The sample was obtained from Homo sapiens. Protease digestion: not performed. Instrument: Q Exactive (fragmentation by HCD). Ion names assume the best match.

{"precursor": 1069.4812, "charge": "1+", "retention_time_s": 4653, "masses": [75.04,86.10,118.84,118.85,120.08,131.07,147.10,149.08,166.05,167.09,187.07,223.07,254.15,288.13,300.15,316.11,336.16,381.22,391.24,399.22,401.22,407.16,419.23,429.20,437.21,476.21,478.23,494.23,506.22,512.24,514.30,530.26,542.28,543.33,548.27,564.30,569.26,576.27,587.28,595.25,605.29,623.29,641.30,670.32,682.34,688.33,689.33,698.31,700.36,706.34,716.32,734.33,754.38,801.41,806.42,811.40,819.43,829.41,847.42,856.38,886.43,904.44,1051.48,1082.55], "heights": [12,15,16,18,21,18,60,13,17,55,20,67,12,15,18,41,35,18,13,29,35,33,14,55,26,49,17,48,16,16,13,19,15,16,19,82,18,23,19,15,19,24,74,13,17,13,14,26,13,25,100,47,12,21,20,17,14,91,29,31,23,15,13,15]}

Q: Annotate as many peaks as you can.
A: 166.05 is y(1)+, 223.07 is y(2)+, 336.16 is y(3)+, 437.21 is y(4)+, 494.23 is y(5)+, 641.30 is y(6)+, 754.38 is y(7)+, 187.07 is b(2)+, 316.11 is b(3)+, 429.20 is b(4)+, 576.27 is b(5)+, 734.33 is b(7)+, 847.42 is b(8)+, 904.44 is b(9)+, 476.21 is y(5)-H2O+, 623.29 is y(6)-H2O+, 716.32 is b(7)-H2O+, 829.41 is b(8)-H2O+, 886.43 is b(9)-H2O+, 548.27 is a(5)+, 706.34 is a(7)+, 819.43 is a(8)+, 1051.48 is prec-H2O+, 86.10 is immonium L/I, 120.08 is immonium F

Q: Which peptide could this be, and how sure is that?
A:
#1 GEEIFGTIGM(ox) (fairly high)

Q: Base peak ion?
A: What appears at m/z 716.32 is b(7)-H2O+, namely the first 7 residues (GEEIFGT), charge 1+ after loss of water.

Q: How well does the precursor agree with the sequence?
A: Theory gives m/z 1069.4870; the error is then -5.5 ppm.